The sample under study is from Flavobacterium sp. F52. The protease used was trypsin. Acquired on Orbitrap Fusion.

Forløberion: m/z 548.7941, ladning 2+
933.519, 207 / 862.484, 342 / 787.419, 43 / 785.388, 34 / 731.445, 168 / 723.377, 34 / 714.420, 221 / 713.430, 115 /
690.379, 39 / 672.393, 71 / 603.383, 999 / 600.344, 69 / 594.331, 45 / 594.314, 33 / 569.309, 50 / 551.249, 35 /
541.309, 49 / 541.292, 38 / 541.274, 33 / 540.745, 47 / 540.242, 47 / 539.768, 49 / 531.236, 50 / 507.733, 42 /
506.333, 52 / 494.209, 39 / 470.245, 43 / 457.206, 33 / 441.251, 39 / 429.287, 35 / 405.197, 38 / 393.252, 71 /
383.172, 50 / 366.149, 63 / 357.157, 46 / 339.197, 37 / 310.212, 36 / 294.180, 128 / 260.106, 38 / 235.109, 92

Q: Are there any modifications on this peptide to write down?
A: Negative.

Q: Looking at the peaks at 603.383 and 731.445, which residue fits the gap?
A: Subtraction gives 128.062, which matches the residue mass of glutamine (Q) (128.059).

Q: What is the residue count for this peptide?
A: The peptide has 9 residues.

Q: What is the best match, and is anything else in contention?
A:
1. YAMQPLVFK	99%

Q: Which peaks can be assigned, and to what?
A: 294.180 -> y2; 393.252 -> y3; 506.333 -> y4; 603.383 -> y5; 731.445 -> y6; 862.484 -> y7; 933.519 -> y8; 235.109 -> b2; 366.149 -> b3; 494.209 -> b4; 714.420 -> y6-NH3; 785.388 -> b7-H2O; 260.106 -> internal MQ; 310.212 -> internal PLV; 357.157 -> internal MQP; 470.245 -> internal MQPL

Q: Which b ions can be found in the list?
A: b2, b3 and b4.

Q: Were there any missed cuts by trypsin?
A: None were missed.